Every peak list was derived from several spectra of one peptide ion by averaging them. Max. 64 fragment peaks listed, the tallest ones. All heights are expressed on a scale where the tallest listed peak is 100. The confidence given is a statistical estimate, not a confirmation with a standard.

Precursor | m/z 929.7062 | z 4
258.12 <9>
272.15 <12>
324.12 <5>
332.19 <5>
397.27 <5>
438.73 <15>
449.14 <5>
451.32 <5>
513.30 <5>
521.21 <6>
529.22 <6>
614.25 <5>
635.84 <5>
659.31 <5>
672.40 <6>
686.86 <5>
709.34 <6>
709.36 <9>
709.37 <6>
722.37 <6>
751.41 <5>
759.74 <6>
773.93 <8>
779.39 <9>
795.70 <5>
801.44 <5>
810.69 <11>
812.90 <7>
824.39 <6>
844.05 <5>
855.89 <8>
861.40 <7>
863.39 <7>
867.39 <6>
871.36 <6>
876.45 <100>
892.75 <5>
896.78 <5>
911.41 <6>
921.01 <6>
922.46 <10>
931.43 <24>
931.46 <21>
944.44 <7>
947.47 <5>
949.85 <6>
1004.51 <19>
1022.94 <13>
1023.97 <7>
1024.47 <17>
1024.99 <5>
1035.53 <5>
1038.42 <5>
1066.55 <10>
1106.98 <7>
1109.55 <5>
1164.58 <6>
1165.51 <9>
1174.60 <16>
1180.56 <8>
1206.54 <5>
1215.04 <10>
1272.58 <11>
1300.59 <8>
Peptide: SGQAPKYMVFAC(+57.02)SDSRVC(+57.02)PSVTLGLQPGEAFTVR
Match probability: 0.90
Runners-up: none
Modified residues: carbamidomethylation on C12 and carbamidomethylation on C18
Calculated mass: 3714.7957 Da
Explained intensity: 41%
Assigned peaks: {"y6": 722.37, "y7": 779.39, "y8": 876.45, "y8²⁺": 438.73, "y9": 1004.51, "y11": 1174.60, "b8": 863.39, "b10": 1109.55, "b11": 1180.56, "b18²⁺": 1022.94, "b22²⁺": 1215.04, "y12-NH3²⁺": 635.84, "y19-NH3²⁺": 1035.53, "b9-H2O": 944.44, "b22-NH3²⁺": 1206.54, "internal-TLG": 272.15}

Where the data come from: Species sampled: Zea mays. The spectra were recorded with CID fragmentation.